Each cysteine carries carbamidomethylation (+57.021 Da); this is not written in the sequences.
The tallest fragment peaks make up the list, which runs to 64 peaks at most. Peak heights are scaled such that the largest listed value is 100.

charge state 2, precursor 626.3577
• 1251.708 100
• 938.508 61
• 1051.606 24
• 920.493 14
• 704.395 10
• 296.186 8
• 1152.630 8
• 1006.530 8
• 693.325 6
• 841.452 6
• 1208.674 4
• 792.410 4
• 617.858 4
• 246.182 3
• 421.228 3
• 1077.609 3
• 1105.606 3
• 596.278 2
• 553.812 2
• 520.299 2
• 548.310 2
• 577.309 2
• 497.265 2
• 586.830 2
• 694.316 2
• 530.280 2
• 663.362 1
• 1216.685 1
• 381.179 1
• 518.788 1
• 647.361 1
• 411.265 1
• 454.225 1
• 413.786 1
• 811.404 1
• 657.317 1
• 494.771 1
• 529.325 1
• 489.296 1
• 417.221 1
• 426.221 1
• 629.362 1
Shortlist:
1. VTLPHGTGKDVK | 0.99
Modified residues: none | Mass error: +2.0 ppm | Cleavages seen: 9 of 11 | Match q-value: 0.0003 | From protein: Large ribosomal subunit protein uL1 (rplA, A5FIJ0) | Position in protein: 63-74 | Species: Flavobacterium johnsoniae | Order taken from the database: T7-G8, K9-D10
Marked peaks:
• 1251.708 100 <parent>
• 938.508 61 <y9>
• 1051.606 24 <y10>
• 920.493 14 <y9-H2O>
• 704.395 10 <y7>
• 296.186 8 <?>
• 1152.630 8 <y11>
• 1006.530 8 <b10>
• 693.325 6 <?>
• 841.452 6 <y8>
• 1208.674 4 <?>
• 792.410 4 <?>
• 617.858 4 <?>
• 246.182 3 <y2>
• 421.228 3 <y8++>
• 1077.609 3 <a11>
• 1105.606 3 <b11>
• 596.278 2 <?>
• 553.812 2 <?>
• 520.299 2 <?>
• 548.310 2 <b5>
• 577.309 2 <?>
• 497.265 2 <?>
• 586.830 2 <?>
• 694.316 2 <?>
• 530.280 2 <?>
• 663.362 1 <?>
• 1216.685 1 <?>
• 381.179 1 <?>
• 518.788 1 <?>
• 647.361 1 <y6>
• 411.265 1 <b4>
• 454.225 1 <?>
• 413.786 1 <?>
• 811.404 1 <?>
• 657.317 1 <?>
• 494.771 1 <b10-H2O++>
• 529.325 1 <?>
• 489.296 1 <y4>
• 417.221 1 <?>
• 426.221 1 <?>
• 629.362 1 <y6-H2O>

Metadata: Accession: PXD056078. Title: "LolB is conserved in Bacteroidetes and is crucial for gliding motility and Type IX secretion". Sample organism: Flavobacterium johnsoniae. Proteolysis was carried out with trypsin. Spectra from timsTOF Pro.